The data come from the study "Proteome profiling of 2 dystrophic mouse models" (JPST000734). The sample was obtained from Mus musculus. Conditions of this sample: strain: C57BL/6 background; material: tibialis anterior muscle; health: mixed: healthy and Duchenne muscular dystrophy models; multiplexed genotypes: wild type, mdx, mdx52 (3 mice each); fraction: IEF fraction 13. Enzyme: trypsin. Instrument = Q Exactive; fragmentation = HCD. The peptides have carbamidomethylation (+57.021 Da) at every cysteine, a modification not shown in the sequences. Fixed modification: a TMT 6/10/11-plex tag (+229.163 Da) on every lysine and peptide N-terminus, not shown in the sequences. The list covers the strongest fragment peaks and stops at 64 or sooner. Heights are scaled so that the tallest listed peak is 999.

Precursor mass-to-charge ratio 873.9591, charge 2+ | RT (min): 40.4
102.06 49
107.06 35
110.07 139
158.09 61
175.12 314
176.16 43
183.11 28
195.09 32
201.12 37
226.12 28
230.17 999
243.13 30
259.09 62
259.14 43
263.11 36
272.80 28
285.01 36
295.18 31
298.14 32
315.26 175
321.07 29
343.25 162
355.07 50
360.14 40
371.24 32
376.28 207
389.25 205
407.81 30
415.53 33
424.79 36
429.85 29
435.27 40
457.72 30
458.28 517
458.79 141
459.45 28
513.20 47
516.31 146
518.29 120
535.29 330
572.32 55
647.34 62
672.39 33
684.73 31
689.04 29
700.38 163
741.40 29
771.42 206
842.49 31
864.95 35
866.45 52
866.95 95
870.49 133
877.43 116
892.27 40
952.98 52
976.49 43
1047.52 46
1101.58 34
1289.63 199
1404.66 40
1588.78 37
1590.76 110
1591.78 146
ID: LDNQAVTEEELTR
Confidence in the match: almost certain
Chemical formula: C70[13C]4H124N19[15N]O28 | Precursor error: +2.2 ppm | Bonds covered: 10 of 12 | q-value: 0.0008 | Source protein: Cilia- and flagella-associated protein 410 (Cfap410, Q8C6G1) | Measured neutral mass: 1745.904 Da
Marked peaks: 230.17 -> intact tag; 458.28 -> b2; 175.12 -> y1; 771.42 -> b5; 389.25 -> y3; 1289.63 -> y11; 315.26 -> a1; 700.38 -> b4; 343.25 -> b1; 870.49 -> b6; 518.29 -> y4; 877.43 -> y7; 259.09 -> int(EE); 647.34 -> y5; 158.09 -> y1-NH3; 572.32 -> b3; 102.06 -> imm E; 1047.52 -> y9; 259.14 -> y2-NH3; 976.49 -> y8; 360.14 -> int(TEE); 1404.66 -> y12; 201.12 -> int(VT); 864.95 -> parent-H2O 2+; 672.39 -> a4; 371.24 -> y3-H2O; 842.49 -> a6; 243.13 -> int(EL); 183.11 -> int(VT-H2O)